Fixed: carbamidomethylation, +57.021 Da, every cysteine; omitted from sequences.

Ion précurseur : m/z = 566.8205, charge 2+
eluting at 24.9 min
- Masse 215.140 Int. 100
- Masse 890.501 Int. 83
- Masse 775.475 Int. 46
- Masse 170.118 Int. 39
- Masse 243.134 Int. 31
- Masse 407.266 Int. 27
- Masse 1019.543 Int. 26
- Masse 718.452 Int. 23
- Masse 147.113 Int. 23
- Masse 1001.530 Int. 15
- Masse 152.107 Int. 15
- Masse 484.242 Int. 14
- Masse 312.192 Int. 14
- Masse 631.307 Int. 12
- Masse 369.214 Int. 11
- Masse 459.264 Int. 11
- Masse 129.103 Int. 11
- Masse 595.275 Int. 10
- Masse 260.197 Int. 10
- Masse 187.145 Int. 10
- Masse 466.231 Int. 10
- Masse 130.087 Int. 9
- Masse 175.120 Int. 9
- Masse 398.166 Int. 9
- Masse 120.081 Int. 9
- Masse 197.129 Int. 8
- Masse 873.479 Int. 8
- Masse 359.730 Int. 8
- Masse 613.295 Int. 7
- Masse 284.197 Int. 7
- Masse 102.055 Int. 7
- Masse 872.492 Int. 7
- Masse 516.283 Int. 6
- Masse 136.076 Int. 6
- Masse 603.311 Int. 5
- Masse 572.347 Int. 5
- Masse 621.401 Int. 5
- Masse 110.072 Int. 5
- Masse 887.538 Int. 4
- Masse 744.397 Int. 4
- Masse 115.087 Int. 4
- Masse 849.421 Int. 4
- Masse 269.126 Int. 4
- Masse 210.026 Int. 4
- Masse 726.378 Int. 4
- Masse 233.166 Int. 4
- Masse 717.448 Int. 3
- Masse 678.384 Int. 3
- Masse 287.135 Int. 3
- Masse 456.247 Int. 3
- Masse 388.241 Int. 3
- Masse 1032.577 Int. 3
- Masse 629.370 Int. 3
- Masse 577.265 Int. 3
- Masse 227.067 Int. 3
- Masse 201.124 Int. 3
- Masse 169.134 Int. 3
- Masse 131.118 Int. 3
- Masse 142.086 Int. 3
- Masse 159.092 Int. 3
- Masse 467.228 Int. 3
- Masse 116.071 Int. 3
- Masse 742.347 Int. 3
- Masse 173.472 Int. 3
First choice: LEDGPK[hydroxyisobutyryl]FLK - strong
PTMs: hydroxyisobutyrylation on K6
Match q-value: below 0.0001
Source protein: Elongation factor 1-alpha 1 (Eef1a1, P10126)
Location: 387-395
Protein's organism: Mus musculus
Observed mass: 1131.626 Da
Annotated peaks: 215.140 -> a2, 890.501 -> y7, 775.475 -> y6, 243.134 -> b2, 407.266 -> y3, 1019.543 -> y8, 718.452 -> y5, 147.113 -> y1, 1001.530 -> y8-H2O, 484.242 -> internal DGPK[hydroxyisobutyryl], 312.192 -> internal PK[hydroxyisobutyryl], 369.214 -> internal GPK[hydroxyisobutyryl], 459.264 -> internal PK[hydroxyisobutyryl]F, 129.103 -> y1-H2O, 260.197 -> y2, 130.087 -> y1-NH3, 120.081 -> Imm-F, 873.479 -> y7-NH3, 359.730 -> y5++, 284.197 -> internal PK[hydroxyisobutyryl]-CO, 102.055 -> Imm-E, 872.492 -> y7-H2O, 516.283 -> internal GPK[hydroxyisobutyryl]F, 572.347 -> internal PK[hydroxyisobutyryl]FL, 621.401 -> y4, 388.241 -> y6++

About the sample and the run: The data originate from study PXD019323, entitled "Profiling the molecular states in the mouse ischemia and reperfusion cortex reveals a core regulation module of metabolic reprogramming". Species sampled: Mus musculus. Proteolysis: trypsin. Setup: Q Exactive Plus, HCD.